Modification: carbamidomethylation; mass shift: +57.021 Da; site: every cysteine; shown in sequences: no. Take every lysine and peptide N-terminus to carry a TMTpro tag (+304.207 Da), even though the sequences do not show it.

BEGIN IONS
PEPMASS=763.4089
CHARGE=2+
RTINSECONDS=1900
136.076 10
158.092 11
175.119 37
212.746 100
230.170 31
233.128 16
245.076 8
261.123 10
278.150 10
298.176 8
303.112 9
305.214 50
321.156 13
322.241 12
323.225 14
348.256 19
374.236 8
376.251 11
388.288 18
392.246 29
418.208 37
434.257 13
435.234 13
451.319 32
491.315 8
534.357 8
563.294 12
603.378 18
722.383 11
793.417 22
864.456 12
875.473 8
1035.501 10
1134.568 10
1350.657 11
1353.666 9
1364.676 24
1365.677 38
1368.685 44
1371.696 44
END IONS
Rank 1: SVCAAAVGAPYR (confidence 99%)
Molecular formula: C60[13C]7H109N17[15N]2O19S
Monoisotopic mass: 1524.8043 Da
Share of listed intensity explained: 37%
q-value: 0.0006
Measured neutral mass: 1524.803 Da
Peak identities: 305.214 -> tag ion, 418.208 -> y3-NH3, 175.119 -> y1, 392.246 -> b1, 793.417 -> b5, 321.156 -> y2-NH3, 435.234 -> y3, 864.456 -> b6, 563.294 -> y5, 158.092 -> y1-NH3, 722.383 -> b4, 1134.568 -> y11, 136.076 -> Imm-Y, 1035.501 -> y10, 303.112 -> internal-CAA, 491.315 -> b2, 875.473 -> y9

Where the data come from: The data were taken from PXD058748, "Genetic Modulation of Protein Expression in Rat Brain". Sample organism: Rattus norvegicus. Experimental condition: material: whole brain. The protease used was trypsin. Spectra were recorded on Orbitrap Fusion using HCD fragmentation.